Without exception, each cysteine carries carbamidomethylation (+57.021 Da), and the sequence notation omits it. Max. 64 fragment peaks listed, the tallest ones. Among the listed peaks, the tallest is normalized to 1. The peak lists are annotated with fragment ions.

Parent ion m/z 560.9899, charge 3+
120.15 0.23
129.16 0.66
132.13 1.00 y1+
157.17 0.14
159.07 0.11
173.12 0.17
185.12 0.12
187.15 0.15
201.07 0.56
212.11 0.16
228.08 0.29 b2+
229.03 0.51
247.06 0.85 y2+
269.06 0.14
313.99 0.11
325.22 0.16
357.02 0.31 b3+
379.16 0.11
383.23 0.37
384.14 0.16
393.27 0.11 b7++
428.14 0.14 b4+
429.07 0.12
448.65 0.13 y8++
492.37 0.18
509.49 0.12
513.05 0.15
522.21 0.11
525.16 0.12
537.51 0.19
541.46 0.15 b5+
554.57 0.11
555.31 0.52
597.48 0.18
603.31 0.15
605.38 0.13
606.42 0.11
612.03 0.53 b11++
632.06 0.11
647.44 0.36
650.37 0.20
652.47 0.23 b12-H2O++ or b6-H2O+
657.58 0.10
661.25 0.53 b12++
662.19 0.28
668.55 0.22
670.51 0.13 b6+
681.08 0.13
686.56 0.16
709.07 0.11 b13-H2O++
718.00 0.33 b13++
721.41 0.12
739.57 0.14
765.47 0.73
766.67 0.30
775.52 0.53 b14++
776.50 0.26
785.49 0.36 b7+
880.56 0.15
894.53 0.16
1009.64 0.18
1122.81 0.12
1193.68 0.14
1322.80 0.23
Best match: VKEALEDPARLVLDL
Match probability: 99%
Modified residues: none; Share of listed intensity explained: 36%; Neutral mass: 1679.948 Da

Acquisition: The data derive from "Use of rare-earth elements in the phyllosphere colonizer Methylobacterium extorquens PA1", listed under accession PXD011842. Organism of origin: Methylorubrum extorquens PA1. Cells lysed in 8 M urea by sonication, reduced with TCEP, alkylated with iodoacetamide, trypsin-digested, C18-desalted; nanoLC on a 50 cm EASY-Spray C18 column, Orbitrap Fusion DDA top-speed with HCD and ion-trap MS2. Conditions of this sample: strain: PA1; material: bacterial cells. The enzyme used for digestion was trypsin. Instrument = Orbitrap Fusion; fragmentation = HCD. Fragment masses are of low resolution, good to about 0.5 m/z.